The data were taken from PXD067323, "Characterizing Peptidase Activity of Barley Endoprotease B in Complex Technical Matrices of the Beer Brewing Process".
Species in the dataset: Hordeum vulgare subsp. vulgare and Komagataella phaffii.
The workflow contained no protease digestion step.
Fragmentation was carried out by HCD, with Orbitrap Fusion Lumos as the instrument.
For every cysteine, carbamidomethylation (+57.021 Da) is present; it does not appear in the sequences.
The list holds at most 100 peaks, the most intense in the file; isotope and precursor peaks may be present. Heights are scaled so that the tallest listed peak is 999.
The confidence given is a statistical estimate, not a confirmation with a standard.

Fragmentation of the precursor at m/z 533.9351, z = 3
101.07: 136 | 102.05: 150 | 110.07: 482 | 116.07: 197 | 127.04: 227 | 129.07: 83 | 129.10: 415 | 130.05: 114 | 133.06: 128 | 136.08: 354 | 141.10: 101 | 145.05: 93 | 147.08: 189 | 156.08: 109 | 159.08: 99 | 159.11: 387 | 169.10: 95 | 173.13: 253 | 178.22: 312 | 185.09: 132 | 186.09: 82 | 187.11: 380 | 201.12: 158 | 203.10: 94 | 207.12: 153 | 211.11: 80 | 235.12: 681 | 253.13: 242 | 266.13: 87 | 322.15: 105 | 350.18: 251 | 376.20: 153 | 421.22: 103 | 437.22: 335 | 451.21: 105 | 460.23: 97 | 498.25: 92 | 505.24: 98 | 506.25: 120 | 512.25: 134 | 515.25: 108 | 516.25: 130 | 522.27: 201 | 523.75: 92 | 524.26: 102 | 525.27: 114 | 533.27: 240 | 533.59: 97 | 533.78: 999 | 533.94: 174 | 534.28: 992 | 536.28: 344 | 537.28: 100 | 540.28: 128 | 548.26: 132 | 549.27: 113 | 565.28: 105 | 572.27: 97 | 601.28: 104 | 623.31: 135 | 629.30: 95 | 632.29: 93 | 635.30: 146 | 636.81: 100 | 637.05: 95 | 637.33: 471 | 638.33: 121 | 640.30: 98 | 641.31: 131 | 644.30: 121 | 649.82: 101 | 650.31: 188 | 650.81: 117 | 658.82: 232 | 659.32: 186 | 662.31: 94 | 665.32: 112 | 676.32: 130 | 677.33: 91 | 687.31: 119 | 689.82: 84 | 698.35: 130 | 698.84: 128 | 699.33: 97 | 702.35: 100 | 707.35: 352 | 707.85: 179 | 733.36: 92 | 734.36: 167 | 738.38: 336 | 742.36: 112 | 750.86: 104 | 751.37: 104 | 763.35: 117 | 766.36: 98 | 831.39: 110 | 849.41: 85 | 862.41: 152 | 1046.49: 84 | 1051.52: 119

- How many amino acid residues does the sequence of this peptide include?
  Its length is 15 residues.

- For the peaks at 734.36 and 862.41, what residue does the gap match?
  Gap 128.05: glutamine (Q), residue mass 128.06.

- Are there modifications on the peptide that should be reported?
  No reportable modification.

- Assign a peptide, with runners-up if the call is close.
    VSPHQGQQTTVSPHP [confident]

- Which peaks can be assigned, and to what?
  101.07 imm. Q, 110.07 imm. H, 116.07 y(1), 159.11 a(2), 169.10 b(2)-18, 173.13 internal TV-28, 185.09 internal SP, 186.09 internal QG, 187.11 b(2), 201.12 internal TV, 203.10 internal TT, 235.12 y(2)-18, 253.13 y(2), 266.13 internal HQ, 322.15 internal SPH, 350.18 y(3), 421.22 b(4), 437.22 y(4), 523.75 b(10)-18^2+, 524.26 b(10)-18^2+ 13C, 533.94 precursor^3+, 536.28 y(5), 548.26 internal PHQGQ, 637.33 y(6), 638.33 y(6) 13C, 649.82 y(12)-18^2+, 650.31 y(12)-17^2+, 650.81 y(12)-17^2+ 13C, 658.82 y(12)^2+, 659.32 y(12)^2+ 13C, 676.32 internal PHQGQQ, 677.33 internal PHQGQQ 13C, 698.35 y(13)-18^2+, 698.84 y(13)-17^2+, 707.35 y(13)^2+, 707.85 y(13)^2+ 13C, 734.36 b(7), 738.38 y(7), 742.36 y(14)-17^2+, 750.86 y(14)^2+, 751.37 y(14)^2+ 13C, 849.41 y(8)-17, 862.41 b(8), 1051.52 y(10)

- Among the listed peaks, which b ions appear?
  b2, b4, b7 and b8.

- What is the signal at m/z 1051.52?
  m/z 1051.52 is identified as y(10), representing the last 10 residues (GQQTTVSPHP), charge 1+.

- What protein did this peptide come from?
  D hordein (A0A8I6WKF6, Hordeum vulgare), residues 589 to 603; number of other genes with the same peptide: 2.